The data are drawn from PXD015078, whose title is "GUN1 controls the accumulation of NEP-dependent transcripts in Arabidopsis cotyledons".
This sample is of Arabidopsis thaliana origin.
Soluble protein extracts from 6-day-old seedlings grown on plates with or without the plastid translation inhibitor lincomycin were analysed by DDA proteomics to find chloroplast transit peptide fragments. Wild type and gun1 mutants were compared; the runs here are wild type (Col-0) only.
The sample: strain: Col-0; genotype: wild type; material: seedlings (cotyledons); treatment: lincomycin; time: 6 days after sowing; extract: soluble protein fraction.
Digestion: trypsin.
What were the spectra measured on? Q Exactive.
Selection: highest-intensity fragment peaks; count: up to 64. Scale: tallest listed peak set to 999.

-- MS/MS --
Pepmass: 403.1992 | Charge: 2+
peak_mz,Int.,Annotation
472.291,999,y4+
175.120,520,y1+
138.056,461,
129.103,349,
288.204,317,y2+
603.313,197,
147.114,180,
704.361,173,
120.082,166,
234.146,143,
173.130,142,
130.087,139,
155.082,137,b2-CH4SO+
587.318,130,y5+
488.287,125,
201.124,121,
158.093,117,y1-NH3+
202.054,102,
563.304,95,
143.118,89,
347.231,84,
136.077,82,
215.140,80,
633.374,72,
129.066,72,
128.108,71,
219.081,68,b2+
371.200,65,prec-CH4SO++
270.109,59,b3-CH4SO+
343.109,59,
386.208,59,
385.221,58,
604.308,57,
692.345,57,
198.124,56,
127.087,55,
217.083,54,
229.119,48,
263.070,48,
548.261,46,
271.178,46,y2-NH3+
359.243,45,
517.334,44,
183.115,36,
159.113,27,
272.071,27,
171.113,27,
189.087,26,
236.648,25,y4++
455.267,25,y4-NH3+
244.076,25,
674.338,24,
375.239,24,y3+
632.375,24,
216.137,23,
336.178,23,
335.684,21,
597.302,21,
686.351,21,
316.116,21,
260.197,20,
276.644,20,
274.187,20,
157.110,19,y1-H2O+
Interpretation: AM(+15.99)DPSLR (0.99)
Formula: C32H56N10O12S | Precursor mass error: +4.8 ppm | Explained intensity: 39% | Bonds covered: 5 of 6 | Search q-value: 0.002 | Neutral mass: 804.384 Da